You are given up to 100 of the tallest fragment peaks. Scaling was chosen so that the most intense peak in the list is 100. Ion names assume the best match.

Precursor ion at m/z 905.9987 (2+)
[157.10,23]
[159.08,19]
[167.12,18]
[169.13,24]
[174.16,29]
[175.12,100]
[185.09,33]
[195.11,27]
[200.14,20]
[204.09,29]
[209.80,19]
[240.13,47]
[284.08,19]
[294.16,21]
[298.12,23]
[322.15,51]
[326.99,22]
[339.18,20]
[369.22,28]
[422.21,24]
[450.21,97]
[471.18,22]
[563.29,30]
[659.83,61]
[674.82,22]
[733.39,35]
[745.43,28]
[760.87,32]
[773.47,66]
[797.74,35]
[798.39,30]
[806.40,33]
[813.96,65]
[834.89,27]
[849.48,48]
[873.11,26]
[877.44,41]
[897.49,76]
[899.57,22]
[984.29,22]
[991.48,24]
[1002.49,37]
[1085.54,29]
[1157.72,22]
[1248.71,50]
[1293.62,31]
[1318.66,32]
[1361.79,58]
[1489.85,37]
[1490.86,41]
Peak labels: 175.12 is y1; 450.21 is b4; 897.49 is p-NH3(2+); 813.96 is y13(2+); 1361.79 is y11; 322.15 is b3; 1248.71 is y10; 849.48 is y14(2+); 1490.86 is y12+i; 1489.85 is y12; 185.09 is b2; 563.29 is b5; 745.43 is y12(2+); 157.10 is a2; 899.57 is y7; 294.16 is a3
Top hit: [Acetyl]-AAHQLSDFQKNKILR, 99%
Mods: acetylation on the N-terminus; Molecular formula: C80H131N25O23; Calculated mass: 1809.9850 Da; Explained intensity: 44%; Backbone bonds with an ion: 7 of 14; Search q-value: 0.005; From protein: Calexcitin B (Q95P71); Position in protein: 2-16

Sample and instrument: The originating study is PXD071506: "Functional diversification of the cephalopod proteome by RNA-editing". Species listed for the study: Homo sapiens and Doryteuthis pealeii. Multi-protease digestion for abundance proteomics, phosphopeptide enrichment, and solvent-shift protein stability assays; LC-MS/MS on an Orbitrap Exploris 480. The digestion used trypsin. The instrument in this experiment was Orbitrap Exploris 480; ions were fragmented by HCD.